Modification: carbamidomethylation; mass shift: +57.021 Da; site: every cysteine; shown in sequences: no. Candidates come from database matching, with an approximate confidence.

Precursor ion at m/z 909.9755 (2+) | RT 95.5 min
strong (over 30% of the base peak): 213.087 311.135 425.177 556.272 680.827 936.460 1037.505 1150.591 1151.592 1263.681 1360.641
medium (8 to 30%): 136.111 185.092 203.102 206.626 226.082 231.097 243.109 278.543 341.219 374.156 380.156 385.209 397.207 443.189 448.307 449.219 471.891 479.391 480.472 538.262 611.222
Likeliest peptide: EAQNIIITPGYGLCAAK, 0.90
Mods: only the fixed ones
Formula: C80H131N21O25S
Mass error: +1.0 ppm
Explained intensity: 48%
Protein's organism: Sparus aurata
Interpreted peaks: y4 = 449.219, y9 = 936.460, y10 = 1037.505, y11 = 1150.591, y12 = 1263.681, b4 = 443.189, b5 = 556.272, b3-H2O = 311.135, b4-H2O = 425.177, b5-H2O = 538.262, internal-QN = 243.109, internal-NII = 341.219

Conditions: The sample under study is from Sparus aurata. Sample conditions: material: liver; trial: net handling; time: 45 days. Proteolysis was carried out with trypsin. Instrument of acquisition: Q Exactive.